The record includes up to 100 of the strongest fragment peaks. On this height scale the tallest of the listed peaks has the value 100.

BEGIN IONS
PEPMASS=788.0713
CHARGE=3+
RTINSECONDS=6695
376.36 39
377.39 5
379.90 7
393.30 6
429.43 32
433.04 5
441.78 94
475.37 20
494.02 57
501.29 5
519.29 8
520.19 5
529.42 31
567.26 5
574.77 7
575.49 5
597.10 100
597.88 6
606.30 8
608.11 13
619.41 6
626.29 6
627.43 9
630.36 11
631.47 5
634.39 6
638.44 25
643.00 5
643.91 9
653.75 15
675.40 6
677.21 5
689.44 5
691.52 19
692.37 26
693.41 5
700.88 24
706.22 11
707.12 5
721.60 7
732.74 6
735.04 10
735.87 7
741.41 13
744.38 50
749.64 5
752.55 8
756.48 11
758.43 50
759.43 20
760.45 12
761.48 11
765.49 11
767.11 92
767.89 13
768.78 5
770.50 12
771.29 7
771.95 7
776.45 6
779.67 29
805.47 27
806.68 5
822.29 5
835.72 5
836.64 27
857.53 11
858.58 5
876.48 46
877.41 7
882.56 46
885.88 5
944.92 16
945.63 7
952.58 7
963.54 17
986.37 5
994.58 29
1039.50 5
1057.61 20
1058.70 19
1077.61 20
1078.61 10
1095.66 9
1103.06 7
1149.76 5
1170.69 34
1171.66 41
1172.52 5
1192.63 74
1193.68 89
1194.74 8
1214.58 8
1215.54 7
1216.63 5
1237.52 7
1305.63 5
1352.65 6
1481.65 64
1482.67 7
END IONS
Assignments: y(10)++ at 597.10 | y(10) at 1192.63 | b(7)++ at 494.02 | b(5) at 758.43 | b(9) at 1170.69 | b(6)++ at 429.43 | b(8)++ at 529.42 | b(5) 13C at 759.43 | b(8) at 1057.61 | y(11)++ or b(11)-H2O++ at 653.75 | y(5) at 741.41 | b(4) at 630.36 | b(6) at 857.53 | y(9) at 1095.66 | y(4) at 626.29 | b(10)++ at 634.39 | b(8)-H2O at 1039.50 | b(4) 13C at 631.47 | b(6) 13C at 858.58 | y(11) at 1305.63 | b(3) at 501.29
Rank 1: [TMT6plex]-AEAQ[Deamidated]QVEALPGPSLDQWHR
Est. probability: 85%
Runners-up: [TMT6plex]-AEAQQ[Deamidated]VEALPGPSLDQWHR - 10%
The site of the modification is ambiguous.
Elemental formula: C101[13C]4H161N28[15N]O33; Bond coverage: 10 of 18; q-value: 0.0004; Protein: ADP-ribosylation factor-like protein 6-interacting protein 4 (ARL6IP4, Q66PJ3); Organism: Homo sapiens; Precursor neutral mass: 2361.192 Da; Order taken from the database: A1-A3, G11-L14, Q16-R19

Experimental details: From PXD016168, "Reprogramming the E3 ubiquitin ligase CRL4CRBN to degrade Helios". The sample derives from Homo sapiens. Experimental condition: run type: fraction series; strain: Jurkat; material: cells; health: T-cell acute lymphoblastic leukemia cell line; time: 4 hours; tmt channels: vehicle (DMSO) x3, ALV1 1 µM, ALV2 1 µM; fraction: 21. The digest was prepared with trypsin. Fragmentation was carried out by CID, with Orbitrap Fusion Lumos as the instrument. Fragment m/z values are accurate only to about 0.5.